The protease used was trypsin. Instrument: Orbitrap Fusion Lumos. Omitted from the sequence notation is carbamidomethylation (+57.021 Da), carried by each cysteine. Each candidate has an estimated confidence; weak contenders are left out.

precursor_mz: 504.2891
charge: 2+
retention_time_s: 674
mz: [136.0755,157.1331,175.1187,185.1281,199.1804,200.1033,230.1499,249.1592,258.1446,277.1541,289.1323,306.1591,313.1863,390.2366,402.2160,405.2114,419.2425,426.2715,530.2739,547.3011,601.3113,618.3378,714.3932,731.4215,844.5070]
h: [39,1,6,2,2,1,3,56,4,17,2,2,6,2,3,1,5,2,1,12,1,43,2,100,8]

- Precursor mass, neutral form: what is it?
  Neutral mass = 2 × (m/z − 1.00728) = 1006.564 Da.

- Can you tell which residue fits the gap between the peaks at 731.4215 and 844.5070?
  The residue mass of leucine or isoleucine (L/I) is 113.0841, which matches the gap of 113.0855.

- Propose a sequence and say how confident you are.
  YIIAQLMR
Confidence: 0.99

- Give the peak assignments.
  [(175.1187, "y(1)"), (306.1591, "y(2)"), (419.2425, "y(3)"), (547.3011, "y(4)"), (618.3378, "y(5)"), (731.4215, "y(6)"), (844.5070, "y(7)"), (277.1541, "b(2)"), (390.2366, "b(3)"), (289.1323, "y(2)-NH3"), (402.2160, "y(3)-NH3"), (530.2739, "y(4)-NH3"), (601.3113, "y(5)-NH3"), (714.3932, "y(6)-NH3"), (249.1592, "a(2)"), (157.1331, "int IA-CO"), (185.1281, "int IA"), (200.1033, "int AQ"), (313.1863, "int IAQ"), (426.2715, "int IIAQ"), (136.0755, "Imm-Y")]

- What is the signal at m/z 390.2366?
  The ion at m/z 390.2366 is b(3), corresponding to the first 3 residues (YII), charge 1+.

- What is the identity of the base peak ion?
  The peak at m/z 731.4215 is assigned to y(6), which represents the last 6 residues (IAQLMR), charge 1+.